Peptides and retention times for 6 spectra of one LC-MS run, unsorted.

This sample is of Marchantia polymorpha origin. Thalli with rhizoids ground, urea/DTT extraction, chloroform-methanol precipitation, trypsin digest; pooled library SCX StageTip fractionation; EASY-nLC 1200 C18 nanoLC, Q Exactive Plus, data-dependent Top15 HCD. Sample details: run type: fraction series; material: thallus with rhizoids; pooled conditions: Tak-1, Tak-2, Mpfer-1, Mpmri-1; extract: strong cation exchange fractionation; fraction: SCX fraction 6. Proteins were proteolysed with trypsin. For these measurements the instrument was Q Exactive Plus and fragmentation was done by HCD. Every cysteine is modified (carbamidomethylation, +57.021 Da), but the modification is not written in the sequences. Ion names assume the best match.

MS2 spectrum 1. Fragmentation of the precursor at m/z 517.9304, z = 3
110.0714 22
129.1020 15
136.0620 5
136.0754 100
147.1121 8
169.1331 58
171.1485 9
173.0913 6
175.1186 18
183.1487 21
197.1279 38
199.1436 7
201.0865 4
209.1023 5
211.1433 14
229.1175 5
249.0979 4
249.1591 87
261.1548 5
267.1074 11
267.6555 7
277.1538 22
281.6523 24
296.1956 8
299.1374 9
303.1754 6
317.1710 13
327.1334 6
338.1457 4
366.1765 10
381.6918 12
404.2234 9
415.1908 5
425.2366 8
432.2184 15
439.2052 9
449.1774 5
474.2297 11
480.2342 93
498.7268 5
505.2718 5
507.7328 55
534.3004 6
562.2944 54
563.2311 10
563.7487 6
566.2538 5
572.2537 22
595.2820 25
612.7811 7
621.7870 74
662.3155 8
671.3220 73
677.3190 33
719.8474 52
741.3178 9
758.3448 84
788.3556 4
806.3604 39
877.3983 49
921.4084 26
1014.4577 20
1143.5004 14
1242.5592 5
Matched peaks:
  110.07 imm H
  169.13 internal PV-28
  171.15 internal VV-28
  173.09 internal AE-28
  175.12 y1
  183.15 a2
  197.13 internal PV
  199.14 internal VV
  201.09 internal AE
  209.10 internal HA
  211.14 b2
  229.12 internal VE
  249.10 internal EH-18
  267.11 internal EH
  281.65 y5(2+)
  296.20 internal PVV
  303.18 y2
  338.15 internal EHA
  366.18 internal VEH
  404.22 y3
  425.24 internal PVVE
  439.21 y8(2+)
  480.23 y13(3+)
  498.73 y9-18(2+)
  505.27 y4
  507.73 y9(2+)
  562.29 y5
  572.25 y10(2+)
  612.78 y11-18(2+)
  621.79 y11(2+)
  662.32 y12-18(2+)
  671.32 y12(2+)
  677.32 y6
  719.85 y13(2+)
  788.36 y7-18
  806.36 y7
  877.40 y8
  1014.46 y9
  1143.50 y10
  1242.56 y11
Proposed peptide: LPVVEHAEDGTTQR
Match probability: 99%
Recorded at 37.8 min

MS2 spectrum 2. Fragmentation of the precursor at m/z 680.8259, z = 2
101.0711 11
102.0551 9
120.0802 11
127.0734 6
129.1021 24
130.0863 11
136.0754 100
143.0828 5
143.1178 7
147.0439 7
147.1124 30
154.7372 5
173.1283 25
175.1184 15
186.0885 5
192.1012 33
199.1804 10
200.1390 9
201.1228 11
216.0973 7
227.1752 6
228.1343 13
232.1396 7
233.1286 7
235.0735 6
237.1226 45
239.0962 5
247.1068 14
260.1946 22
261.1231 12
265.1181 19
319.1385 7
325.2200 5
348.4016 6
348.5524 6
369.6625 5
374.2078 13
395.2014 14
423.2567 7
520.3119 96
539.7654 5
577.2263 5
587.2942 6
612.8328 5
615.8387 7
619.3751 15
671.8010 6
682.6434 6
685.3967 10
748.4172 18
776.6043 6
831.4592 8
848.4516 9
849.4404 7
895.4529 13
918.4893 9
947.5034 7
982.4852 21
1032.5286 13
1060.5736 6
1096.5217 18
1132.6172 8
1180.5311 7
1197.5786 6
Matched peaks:
  102.06 imm E
  129.10 y1-18
  130.09 y1-17
  136.08 imm Y
  147.11 y1
  216.10 internal TN
  233.13 internal PY-28
  235.07 internal SM(ox)
  237.12 a2
  247.11 b2-18
  260.19 y2
  261.12 internal PY
  265.12 b2
  374.21 internal PYL
  423.26 y3
  520.31 y4
  539.77 y9-18(2+)
  619.38 y5
  748.42 y6
  831.46 y7-64
  895.45 y7
  918.49 y8-64
  982.49 y8
  1032.53 y9-64
  1096.52 y9
  1180.53 y10-17
  1197.58 y10
Proposed peptide: YTNSM(ox)EVPYLK
Match probability: 99%
Recorded at 56.4 min

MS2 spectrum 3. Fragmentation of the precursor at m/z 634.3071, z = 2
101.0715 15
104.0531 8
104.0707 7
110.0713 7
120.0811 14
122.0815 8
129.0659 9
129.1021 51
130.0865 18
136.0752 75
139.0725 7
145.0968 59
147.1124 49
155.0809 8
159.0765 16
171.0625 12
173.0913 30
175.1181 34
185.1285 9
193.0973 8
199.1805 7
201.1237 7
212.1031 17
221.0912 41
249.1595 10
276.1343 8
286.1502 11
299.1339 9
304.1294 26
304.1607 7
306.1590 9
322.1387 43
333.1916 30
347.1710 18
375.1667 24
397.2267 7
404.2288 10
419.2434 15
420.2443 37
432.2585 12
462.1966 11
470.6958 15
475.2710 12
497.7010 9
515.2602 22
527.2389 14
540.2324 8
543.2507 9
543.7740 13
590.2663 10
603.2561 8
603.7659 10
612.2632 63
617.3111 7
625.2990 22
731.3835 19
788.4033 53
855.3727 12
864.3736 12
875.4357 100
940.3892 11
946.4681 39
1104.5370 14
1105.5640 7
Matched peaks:
  101.07 imm Q
  129.07 internal GA
  129.10 y1-18
  130.09 y1-17
  136.08 imm Y
  145.10 internal TA-28
  147.11 y1
  155.08 internal TA-18
  159.08 internal GT
  173.09 internal TA
  193.10 a2
  221.09 b2
  304.13 b3-18
  322.14 b3
  333.19 y2
  375.17 b4-18
  404.23 y3
  462.20 b5-18
  515.26 y11-18(2+)
  543.77 y12-18(2+)
  625.30 precursor-18(2+)
  731.38 y7
  788.40 y8
  864.37 b10
  875.44 y9
  946.47 y10
  1104.54 y12
Proposed peptide: YGTASGGAQAAWK
Match probability: 99%
Recorded at 38.1 min

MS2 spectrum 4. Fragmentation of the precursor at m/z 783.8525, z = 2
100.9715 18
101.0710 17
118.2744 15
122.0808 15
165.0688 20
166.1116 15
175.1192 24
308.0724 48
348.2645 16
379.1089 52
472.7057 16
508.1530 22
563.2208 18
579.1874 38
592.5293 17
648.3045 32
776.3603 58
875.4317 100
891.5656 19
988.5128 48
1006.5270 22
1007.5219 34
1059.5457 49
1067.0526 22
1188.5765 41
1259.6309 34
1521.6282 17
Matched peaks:
  101.07 imm Q
  175.12 y1
  308.07 b2
  379.11 b3
  508.15 b4
  579.19 b5
  648.30 y7
  776.36 y8
  875.43 y9
  988.51 y10
  1059.55 y11
  1259.63 y13
Proposed peptide: M(ox)CAEAIVQGSGNGTR
Match probability: 99%
Recorded at 35.1 min

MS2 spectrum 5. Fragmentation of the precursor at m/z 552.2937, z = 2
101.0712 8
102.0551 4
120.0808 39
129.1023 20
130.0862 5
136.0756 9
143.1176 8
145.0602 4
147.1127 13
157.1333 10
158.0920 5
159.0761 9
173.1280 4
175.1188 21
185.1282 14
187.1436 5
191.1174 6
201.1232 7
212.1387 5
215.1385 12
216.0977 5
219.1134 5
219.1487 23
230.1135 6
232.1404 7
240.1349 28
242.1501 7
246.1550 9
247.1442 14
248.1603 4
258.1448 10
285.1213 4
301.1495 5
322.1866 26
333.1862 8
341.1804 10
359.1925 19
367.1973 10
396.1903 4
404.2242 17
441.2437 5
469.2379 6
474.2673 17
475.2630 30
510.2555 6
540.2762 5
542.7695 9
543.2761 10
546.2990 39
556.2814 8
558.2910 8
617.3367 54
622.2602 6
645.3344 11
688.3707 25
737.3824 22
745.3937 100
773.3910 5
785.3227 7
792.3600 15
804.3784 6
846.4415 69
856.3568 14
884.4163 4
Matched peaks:
  145.06 b2
  158.09 y1-17
  159.08 internal TG
  173.13 internal SI-28
  175.12 y1
  187.14 internal IT-28
  201.12 internal SI
  215.14 internal IT
  230.11 internal TGA
  232.14 y2
  240.13 b3-18
  258.14 b3
  301.15 internal TGAA
  333.19 y3
  341.18 b4-18
  359.19 b4
  404.22 y4
  469.24 b6-18
  475.26 y5
  540.28 b7-18
  546.30 y6
  558.29 b7
  617.34 y7
  688.37 y8
  745.39 y9
  846.44 y10
Proposed peptide: GSITGAAAAATGR
Match probability: 99%
Recorded at 38.3 min

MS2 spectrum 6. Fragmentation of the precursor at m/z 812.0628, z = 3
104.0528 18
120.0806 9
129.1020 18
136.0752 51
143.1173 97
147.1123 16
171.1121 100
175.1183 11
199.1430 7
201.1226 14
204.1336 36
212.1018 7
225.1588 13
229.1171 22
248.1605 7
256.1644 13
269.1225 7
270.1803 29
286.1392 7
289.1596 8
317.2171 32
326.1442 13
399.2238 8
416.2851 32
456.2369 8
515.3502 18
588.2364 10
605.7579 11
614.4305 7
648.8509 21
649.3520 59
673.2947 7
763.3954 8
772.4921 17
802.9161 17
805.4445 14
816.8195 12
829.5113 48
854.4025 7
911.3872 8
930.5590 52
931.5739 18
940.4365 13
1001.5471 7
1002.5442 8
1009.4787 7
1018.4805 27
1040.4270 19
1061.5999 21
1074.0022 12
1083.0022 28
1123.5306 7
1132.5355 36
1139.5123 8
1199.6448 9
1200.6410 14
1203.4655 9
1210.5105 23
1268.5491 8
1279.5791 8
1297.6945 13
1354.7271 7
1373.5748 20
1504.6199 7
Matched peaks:
  104.05 imm M
  129.10 y1-18
  136.08 imm Y
  143.12 a2
  147.11 y1
  171.11 b2
  199.14 internal VV
  201.12 internal TV
  204.13 y2
  229.12 internal VE
  270.18 b3
  286.14 internal VEG
  317.22 y3
  399.22 b4
  416.29 y4
  515.35 y5
  605.76 b12(2+)
  772.49 y8
  829.51 y9
  854.40 y16(2+)
  930.56 y10
  940.44 y18(2+)
  1009.48 y20-18(2+)
  1018.48 y20(2+)
  1061.60 y11
  1074.00 y21-18(2+)
  1083.00 y21(2+)
  1123.53 y22-18(2+)
  1132.54 y22(2+)
  1210.51 b12
  1373.57 b13
  1504.62 b14
Proposed peptide: AVVEGVGDHGCEYMTGGTVVVLGK
Match probability: 99%
Recorded at 77.1 min